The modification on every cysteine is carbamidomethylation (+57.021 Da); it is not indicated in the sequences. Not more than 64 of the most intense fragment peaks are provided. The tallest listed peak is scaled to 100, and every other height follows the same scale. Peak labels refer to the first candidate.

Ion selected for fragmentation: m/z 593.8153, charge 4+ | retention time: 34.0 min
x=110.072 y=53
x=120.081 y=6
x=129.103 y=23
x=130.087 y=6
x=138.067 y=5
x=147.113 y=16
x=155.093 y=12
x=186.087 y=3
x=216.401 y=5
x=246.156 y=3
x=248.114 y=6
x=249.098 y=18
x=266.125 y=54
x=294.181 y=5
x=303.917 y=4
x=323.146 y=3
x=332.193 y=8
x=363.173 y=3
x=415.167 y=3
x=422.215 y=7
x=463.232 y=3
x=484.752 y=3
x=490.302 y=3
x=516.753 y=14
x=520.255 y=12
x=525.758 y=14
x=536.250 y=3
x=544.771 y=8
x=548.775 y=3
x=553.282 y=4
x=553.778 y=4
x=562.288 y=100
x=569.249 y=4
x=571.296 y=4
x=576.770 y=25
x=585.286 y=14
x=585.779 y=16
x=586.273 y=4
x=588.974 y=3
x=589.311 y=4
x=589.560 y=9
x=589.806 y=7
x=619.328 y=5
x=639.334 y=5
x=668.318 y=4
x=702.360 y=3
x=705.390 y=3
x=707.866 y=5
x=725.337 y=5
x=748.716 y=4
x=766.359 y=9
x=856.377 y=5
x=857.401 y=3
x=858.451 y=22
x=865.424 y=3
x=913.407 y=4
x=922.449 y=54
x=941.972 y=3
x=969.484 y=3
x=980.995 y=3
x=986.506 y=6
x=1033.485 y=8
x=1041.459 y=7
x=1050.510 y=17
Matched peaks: 147.113 = y1 +K | 294.181 = y2 +F | 490.302 = y4 +PV | 705.390 = y7 +GSA | 748.716 = y22+++ | 941.972 = b19++ | 129.103 = y1-H2O | 130.087 = y1-NH3 | 516.753 = y10-NH3++ | 589.311 = prec-H2O++++ | 589.560 = prec-NH3++++ | 120.081 = immonium F | 589.806 = prec-NH3++++ iso1
Peptide: KGQVGATGNEKRPESQGSAPVFK
Probability correct: 60%

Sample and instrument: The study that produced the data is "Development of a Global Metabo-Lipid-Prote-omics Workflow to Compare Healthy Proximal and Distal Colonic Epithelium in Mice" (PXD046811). Organism of origin: Mus musculus. The proteins were cleaved with trypsin. Measured on Q Exactive HF-X (HCD).